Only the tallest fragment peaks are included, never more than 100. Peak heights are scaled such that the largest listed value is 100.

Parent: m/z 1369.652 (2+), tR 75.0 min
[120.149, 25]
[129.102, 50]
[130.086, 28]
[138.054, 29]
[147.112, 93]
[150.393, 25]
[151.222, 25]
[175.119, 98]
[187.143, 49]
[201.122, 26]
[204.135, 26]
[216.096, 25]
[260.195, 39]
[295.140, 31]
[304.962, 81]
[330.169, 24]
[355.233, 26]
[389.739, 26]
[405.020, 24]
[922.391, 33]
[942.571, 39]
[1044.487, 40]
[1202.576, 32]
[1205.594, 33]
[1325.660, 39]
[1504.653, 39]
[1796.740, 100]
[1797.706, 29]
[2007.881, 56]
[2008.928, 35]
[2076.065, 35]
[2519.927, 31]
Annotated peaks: 147.112 y1; 260.195 y2; 942.571 y9; 922.391 b8; 1504.653 b13; 1796.740 b15; 2007.881 b17; 129.102 y1-H2O; 130.086 y1-NH3
Candidates:
* AAYDREESPNLEEYEPNTVASLLK | 90%
Modifications: none; Elemental formula: C119H184N30O44; Theoretical neutral mass: 2737.3083 Da; Matched intensity: 37%; Bonds covered: 6 of 23; Species: Mus musculus; Residues whose order the peaks leave open: A1-S8, P9-E13, Y14-E15, P16-N17, T18-L22

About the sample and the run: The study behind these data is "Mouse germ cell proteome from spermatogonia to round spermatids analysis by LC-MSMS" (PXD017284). Sample source (organism): Mus musculus. The sample: material: male germ cells; fraction: fraction 1. The sample was digested using trypsin. Recorded with HCD fragmentation (instrument: Q Exactive HF).